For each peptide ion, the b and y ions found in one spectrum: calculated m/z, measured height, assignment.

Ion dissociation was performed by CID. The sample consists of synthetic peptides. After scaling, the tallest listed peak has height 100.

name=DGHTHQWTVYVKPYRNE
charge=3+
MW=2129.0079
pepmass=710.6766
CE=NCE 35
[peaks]
mz: 310.115 | rel: 4 | ann: b3; mz: 339.664 | rel: 2 | ann: y5^2; mz: 403.711 | rel: 7 | ann: y6^2; mz: 411.162 | rel: 4 | ann: b4; mz: 418.204 | rel: 2 | ann: y3;
mz: 431.683 | rel: 2 | ann: b7^2; mz: 453.246 | rel: 2 | ann: y7^2; mz: 482.207 | rel: 8 | ann: b8^2; mz: 531.741 | rel: 11 | ann: b9^2; mz: 534.777 | rel: 8 | ann: y8^2;
mz: 548.221 | rel: 4 | ann: b5; mz: 581.268 | rel: 7 | ann: y4; mz: 584.311 | rel: 4 | ann: y9^2; mz: 613.273 | rel: 18 | ann: b10^2; mz: 634.835 | rel: 4 | ann: y10^2;
mz: 662.807 | rel: 12 | ann: b11^2; mz: 676.280 | rel: 10 | ann: b6; mz: 678.321 | rel: 100 | ann: y5; mz: 727.875 | rel: 3 | ann: y11^2; mz: 775.381 | rel: 2 | ann: b13^2;
mz: 791.904 | rel: 8 | ann: y12^2; mz: 806.416 | rel: 23 | ann: y6; mz: 856.913 | rel: 2 | ann: b14^2; mz: 860.434 | rel: 33 | ann: y13^2; mz: 862.359 | rel: 4 | ann: b7;
mz: 905.484 | rel: 12 | ann: y7; mz: 910.958 | rel: 31 | ann: y14^2; mz: 934.963 | rel: 2 | ann: b15^2; mz: 963.407 | rel: 3 | ann: b8; mz: 991.985 | rel: 2 | ann: b16^2;
mz: 1007.998 | rel: 2 | ann: y16^2; mz: 1062.475 | rel: 7 | ann: b9; mz: 1068.547 | rel: 7 | ann: y8; mz: 1167.616 | rel: 2 | ann: y9; mz: 1225.538 | rel: 4 | ann: b10;
mz: 1324.607 | rel: 6 | ann: b11
//

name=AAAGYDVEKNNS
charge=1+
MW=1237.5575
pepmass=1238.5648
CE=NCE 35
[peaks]
mz: 434.203 | rel: 7 | ann: b5; mz: 462.231 | rel: 26 | ann: y4; mz: 549.230 | rel: 9 | ann: b6; mz: 591.273 | rel: 33 | ann: y5; mz: 648.299 | rel: 26 | ann: b7;
mz: 690.342 | rel: 28 | ann: y6; mz: 777.341 | rel: 33 | ann: b8; mz: 805.369 | rel: 12 | ann: y7; mz: 905.436 | rel: 38 | ann: b9; mz: 968.432 | rel: 2 | ann: y8;
mz: 1019.479 | rel: 61 | ann: b10; mz: 1025.453 | rel: 47 | ann: y9; mz: 1096.491 | rel: 43 | ann: y10; mz: 1133.522 | rel: 100 | ann: b11; mz: 1167.528 | rel: 2 | ann: y11
//

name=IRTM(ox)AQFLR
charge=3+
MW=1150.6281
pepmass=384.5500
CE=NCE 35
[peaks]
mz: 175.119 | rel: 4 | ann: y1; mz: 218.139 | rel: 5 | ann: y3^2; mz: 259.641 | rel: 15 | ann: b4^2; mz: 270.192 | rel: 12 | ann: b2; mz: 282.169 | rel: 7 | ann: y4^2;
mz: 288.203 | rel: 19 | ann: y2; mz: 295.160 | rel: 22 | ann: b5^2; mz: 317.687 | rel: 6 | ann: y5^2; mz: 359.189 | rel: 85 | ann: b6^2; mz: 371.240 | rel: 2 | ann: b3;
mz: 432.723 | rel: 22 | ann: b7^2; mz: 435.271 | rel: 100 | ann: y3; mz: 441.729 | rel: 23 | ann: y7^2; mz: 489.266 | rel: 2 | ann: b8^2; mz: 518.276 | rel: 13 | ann: b4;
mz: 519.779 | rel: 9 | ann: y8^2; mz: 563.330 | rel: 18 | ann: y4; mz: 589.313 | rel: 10 | ann: b5; mz: 634.367 | rel: 6 | ann: y5; mz: 717.371 | rel: 4 | ann: b6
//

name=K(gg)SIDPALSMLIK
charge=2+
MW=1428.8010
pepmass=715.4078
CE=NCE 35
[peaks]
mz: 260.197 | rel: 3 | ann: y2; mz: 330.177 | rel: 10 | ann: b2; mz: 352.722 | rel: 2 | ann: y6^2; mz: 373.281 | rel: 3 | ann: y3; mz: 443.261 | rel: 20 | ann: b3;
mz: 463.751 | rel: 1 | ann: b8^2; mz: 494.281 | rel: 1 | ann: y9^2; mz: 504.321 | rel: 5 | ann: y4; mz: 529.271 | rel: 2 | ann: b9^2; mz: 550.823 | rel: 1 | ann: y10^2;
mz: 558.288 | rel: 40 | ann: b4; mz: 585.813 | rel: 6 | ann: b10^2; mz: 591.353 | rel: 16 | ann: y5; mz: 594.339 | rel: 5 | ann: y11^2; mz: 642.355 | rel: 4 | ann: b11^2;
mz: 655.341 | rel: 2 | ann: b5; mz: 704.438 | rel: 4 | ann: y6; mz: 726.378 | rel: 4 | ann: b6; mz: 775.475 | rel: 3 | ann: y7; mz: 839.462 | rel: 10 | ann: b7;
mz: 872.527 | rel: 100 | ann: y8; mz: 926.494 | rel: 4 | ann: b8; mz: 987.554 | rel: 49 | ann: y9; mz: 1057.535 | rel: 6 | ann: b9; mz: 1100.638 | rel: 42 | ann: y10;
mz: 1170.619 | rel: 8 | ann: b10; mz: 1187.670 | rel: 11 | ann: y11; mz: 1283.703 | rel: 9 | ann: b11
//

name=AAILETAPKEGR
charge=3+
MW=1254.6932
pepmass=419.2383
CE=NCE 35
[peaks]
mz: 143.081 | rel: 5 | ann: b2; mz: 256.166 | rel: 5 | ann: b3; mz: 329.188 | rel: 2 | ann: y6^2; mz: 369.250 | rel: 2 | ann: b4; mz: 379.711 | rel: 3 | ann: y7^2;
mz: 444.233 | rel: 15 | ann: y8^2; mz: 500.775 | rel: 37 | ann: y9^2; mz: 557.317 | rel: 100 | ann: y10^2; mz: 592.835 | rel: 7 | ann: y11^2
//

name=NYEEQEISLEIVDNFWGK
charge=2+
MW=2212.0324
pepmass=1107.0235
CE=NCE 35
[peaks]
mz: 390.214 | rel: 12 | ann: y3; mz: 407.156 | rel: 7 | ann: b3; mz: 536.199 | rel: 4 | ann: b4; mz: 537.282 | rel: 12 | ann: y4; mz: 554.277 | rel: 8 | ann: y9^2;
mz: 610.819 | rel: 11 | ann: y10^2; mz: 651.325 | rel: 16 | ann: y5; mz: 654.335 | rel: 7 | ann: y11^2; mz: 664.257 | rel: 8 | ann: b5; mz: 710.877 | rel: 4 | ann: y12^2;
mz: 766.352 | rel: 48 | ann: y6; mz: 775.398 | rel: 18 | ann: y13^2; mz: 793.300 | rel: 27 | ann: b6; mz: 839.428 | rel: 5 | ann: y14^2; mz: 865.420 | rel: 60 | ann: y7;
mz: 903.949 | rel: 15 | ann: y15^2; mz: 906.384 | rel: 36 | ann: b7; mz: 968.470 | rel: 22 | ann: y16^2; mz: 978.504 | rel: 59 | ann: y8; mz: 993.416 | rel: 40 | ann: b8;
mz: 1050.002 | rel: 16 | ann: y17^2; mz: 1220.631 | rel: 30 | ann: y10; mz: 1235.543 | rel: 26 | ann: b10; mz: 1307.663 | rel: 100 | ann: y11; mz: 1348.627 | rel: 18 | ann: b11;
mz: 1420.747 | rel: 37 | ann: y12; mz: 1447.695 | rel: 25 | ann: b12; mz: 1549.790 | rel: 19 | ann: y13; mz: 1562.722 | rel: 11 | ann: b13; mz: 1676.765 | rel: 7 | ann: b14;
mz: 1677.848 | rel: 11 | ann: y14; mz: 1806.891 | rel: 8 | ann: y15; mz: 1823.833 | rel: 12 | ann: b15; mz: 1935.933 | rel: 3 | ann: y16
//

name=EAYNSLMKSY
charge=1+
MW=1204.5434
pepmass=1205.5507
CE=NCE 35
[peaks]
mz: 397.208 | rel: 8 | ann: y3; mz: 478.193 | rel: 3 | ann: b4; mz: 528.249 | rel: 16 | ann: y4; mz: 565.225 | rel: 4 | ann: b5; mz: 641.333 | rel: 6 | ann: y5;
mz: 678.309 | rel: 21 | ann: b6; mz: 728.365 | rel: 8 | ann: y6; mz: 809.350 | rel: 27 | ann: b7; mz: 842.408 | rel: 10 | ann: y7; mz: 937.445 | rel: 14 | ann: b8;
mz: 1005.471 | rel: 13 | ann: y8; mz: 1024.477 | rel: 100 | ann: b9; mz: 1076.508 | rel: 10 | ann: y9
//

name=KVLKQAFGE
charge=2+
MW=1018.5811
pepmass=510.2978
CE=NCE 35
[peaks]
mz: 148.060 | rel: 3 | ann: y1; mz: 205.082 | rel: 25 | ann: y2; mz: 228.171 | rel: 9 | ann: b2; mz: 235.178 | rel: 1 | ann: b4^2; mz: 334.726 | rel: 2 | ann: b6^2;
mz: 341.255 | rel: 24 | ann: b3; mz: 352.150 | rel: 16 | ann: y3; mz: 396.716 | rel: 2 | ann: y7^2; mz: 408.261 | rel: 15 | ann: b7^2; mz: 423.187 | rel: 14 | ann: y4;
mz: 436.771 | rel: 11 | ann: b8^2; mz: 446.250 | rel: 8 | ann: y8^2; mz: 469.350 | rel: 19 | ann: b4; mz: 551.246 | rel: 16 | ann: y5; mz: 597.408 | rel: 8 | ann: b5;
mz: 668.445 | rel: 19 | ann: b6; mz: 679.341 | rel: 32 | ann: y6; mz: 792.425 | rel: 100 | ann: y7; mz: 815.514 | rel: 33 | ann: b7; mz: 872.535 | rel: 11 | ann: b8;
mz: 891.493 | rel: 78 | ann: y8
//

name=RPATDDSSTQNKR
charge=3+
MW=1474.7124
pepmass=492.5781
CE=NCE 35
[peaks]
mz: 175.119 | rel: 5 | ann: y1; mz: 254.161 | rel: 10 | ann: b2; mz: 303.214 | rel: 4 | ann: y2; mz: 323.685 | rel: 14 | ann: y5^2; mz: 367.201 | rel: 11 | ann: y6^2;
mz: 372.170 | rel: 8 | ann: b7^2; mz: 410.717 | rel: 51 | ann: y7^2; mz: 415.686 | rel: 100 | ann: b8^2; mz: 417.257 | rel: 9 | ann: y3; mz: 426.246 | rel: 2 | ann: b4;
mz: 466.209 | rel: 5 | ann: b9^2; mz: 468.231 | rel: 22 | ann: y8^2; mz: 525.744 | rel: 1 | ann: y9^2; mz: 541.273 | rel: 15 | ann: b5; mz: 545.315 | rel: 21 | ann: y4;
mz: 611.787 | rel: 7 | ann: y11^2; mz: 646.363 | rel: 3 | ann: y5; mz: 651.308 | rel: 4 | ann: b12^2; mz: 656.300 | rel: 36 | ann: b6; mz: 660.313 | rel: 8 | ann: y12^2;
mz: 733.395 | rel: 9 | ann: y6; mz: 743.332 | rel: 17 | ann: b7; mz: 820.427 | rel: 2 | ann: y7; mz: 830.364 | rel: 3 | ann: b8; mz: 931.412 | rel: 2 | ann: b9;
mz: 1059.470 | rel: 2 | ann: b10
//

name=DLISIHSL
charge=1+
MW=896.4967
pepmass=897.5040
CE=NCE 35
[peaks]
mz: 342.202 | rel: 3 | ann: b3; mz: 356.193 | rel: 55 | ann: y3; mz: 429.234 | rel: 4 | ann: b4; mz: 469.277 | rel: 7 | ann: y4; mz: 542.318 | rel: 4 | ann: b5;
mz: 556.309 | rel: 26 | ann: y5; mz: 669.393 | rel: 12 | ann: y6; mz: 679.377 | rel: 99 | ann: b6; mz: 766.409 | rel: 100 | ann: b7; mz: 782.477 | rel: 20 | ann: y7
//

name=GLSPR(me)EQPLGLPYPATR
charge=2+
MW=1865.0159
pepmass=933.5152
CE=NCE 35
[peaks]
mz: 440.238 | rel: 1 | ann: b8^2; mz: 444.257 | rel: 20 | ann: y4; mz: 494.285 | rel: 5 | ann: y9^2; mz: 496.780 | rel: 3 | ann: b9^2; mz: 525.314 | rel: 7 | ann: b5;
mz: 542.811 | rel: 3 | ann: y10^2; mz: 581.833 | rel: 1 | ann: b11^2; mz: 607.320 | rel: 4 | ann: y5; mz: 630.359 | rel: 3 | ann: b12^2; mz: 654.357 | rel: 20 | ann: b6;
mz: 671.362 | rel: 3 | ann: y12^2; mz: 704.373 | rel: 72 | ann: y6; mz: 711.891 | rel: 2 | ann: b13^2; mz: 756.420 | rel: 3 | ann: y13^2; mz: 760.417 | rel: 3 | ann: b14^2;
mz: 782.416 | rel: 18 | ann: b7; mz: 795.936 | rel: 22 | ann: b15^2; mz: 804.946 | rel: 56 | ann: y14^2; mz: 817.457 | rel: 11 | ann: y7; mz: 846.459 | rel: 6 | ann: b16^2;
mz: 848.462 | rel: 17 | ann: y15^2; mz: 874.478 | rel: 33 | ann: y8; mz: 879.468 | rel: 8 | ann: b8; mz: 905.005 | rel: 28 | ann: y16^2; mz: 987.562 | rel: 6 | ann: y9;
mz: 992.552 | rel: 13 | ann: b9; mz: 1049.574 | rel: 11 | ann: b10; mz: 1084.615 | rel: 100 | ann: y10; mz: 1162.658 | rel: 59 | ann: b11; mz: 1212.674 | rel: 49 | ann: y11;
mz: 1259.711 | rel: 4 | ann: b12; mz: 1341.716 | rel: 43 | ann: y12; mz: 1422.774 | rel: 45 | ann: b13; mz: 1590.864 | rel: 6 | ann: b15; mz: 1608.886 | rel: 1 | ann: y14;
mz: 1691.911 | rel: 15 | ann: b16; mz: 1695.918 | rel: 5 | ann: y15
//

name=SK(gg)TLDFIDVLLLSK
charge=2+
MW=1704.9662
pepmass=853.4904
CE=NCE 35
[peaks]
mz: 330.177 | rel: 31 | ann: b2; mz: 347.229 | rel: 14 | ann: y3; mz: 431.225 | rel: 17 | ann: b3; mz: 460.313 | rel: 19 | ann: y4; mz: 544.309 | rel: 13 | ann: b4;
mz: 567.295 | rel: 2 | ann: b9^2; mz: 573.397 | rel: 20 | ann: y5; mz: 581.840 | rel: 2 | ann: y10^2; mz: 623.838 | rel: 4 | ann: b10^2; mz: 659.336 | rel: 19 | ann: b5;
mz: 672.465 | rel: 20 | ann: y6; mz: 680.380 | rel: 2 | ann: b11^2; mz: 780.438 | rel: 1 | ann: b13^2; mz: 787.492 | rel: 45 | ann: y7; mz: 806.404 | rel: 16 | ann: b6;
mz: 809.974 | rel: 8 | ann: y13^2; mz: 900.576 | rel: 38 | ann: y8; mz: 919.488 | rel: 20 | ann: b7; mz: 1034.515 | rel: 10 | ann: b8; mz: 1047.645 | rel: 56 | ann: y9;
mz: 1133.584 | rel: 13 | ann: b9; mz: 1162.672 | rel: 65 | ann: y10; mz: 1246.668 | rel: 18 | ann: b10; mz: 1275.756 | rel: 50 | ann: y11; mz: 1359.752 | rel: 28 | ann: b11;
mz: 1376.804 | rel: 100 | ann: y12; mz: 1472.836 | rel: 17 | ann: b12; mz: 1559.868 | rel: 3 | ann: b13
//